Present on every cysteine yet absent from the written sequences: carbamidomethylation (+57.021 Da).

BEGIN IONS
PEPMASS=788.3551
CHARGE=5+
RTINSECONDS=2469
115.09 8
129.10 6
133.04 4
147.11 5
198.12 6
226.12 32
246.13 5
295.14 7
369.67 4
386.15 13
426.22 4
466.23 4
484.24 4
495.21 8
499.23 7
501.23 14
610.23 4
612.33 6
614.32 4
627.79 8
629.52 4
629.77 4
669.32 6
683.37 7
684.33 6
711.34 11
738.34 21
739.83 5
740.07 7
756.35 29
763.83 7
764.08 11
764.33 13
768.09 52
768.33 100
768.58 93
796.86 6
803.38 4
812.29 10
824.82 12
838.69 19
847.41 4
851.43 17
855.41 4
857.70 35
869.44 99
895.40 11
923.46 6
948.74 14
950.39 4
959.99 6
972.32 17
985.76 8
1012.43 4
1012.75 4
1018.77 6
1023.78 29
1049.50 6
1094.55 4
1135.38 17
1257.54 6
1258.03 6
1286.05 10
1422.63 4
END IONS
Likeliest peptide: ADAKDPASLPQCLGPGCVRPAQ[Deamidated]PSSKYCSDDCGMKL, 0.60
Measured neutral mass: 3936.739 Da
Assigned peaks: 133.04 is imm C(cam), 369.67 is b8-H2O++, 386.15 is PQC internal, 426.22 is b9-H2O++, 466.23 is SSKY internal, 499.23 is LPQC internal, 501.23 is b5, 627.79 is b12++, 669.32 is b7, 684.33 is b13++, 738.34 is b8-H2O, 756.35 is b8, 838.69 is y22+++, 851.43 is b9-H2O, 857.70 is y23+++, 869.44 is b9, 895.40 is y24+++, 948.74 is y25+++, 1023.78 is y27+++, 1094.55 is b11, 1257.54 is y22++, 1286.05 is y23++, 1422.63 is y25++

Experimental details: The sample analysed here came from Homo sapiens. Experimental condition: strain: Jurkat; extract: K-GG peptide immunoprecipitation; method: SILAC triple labelling (light/medium/heavy), basic reversed-phase fractionation; fraction: basic reversed-phase fraction 1. Acquired with HCD fragmentation.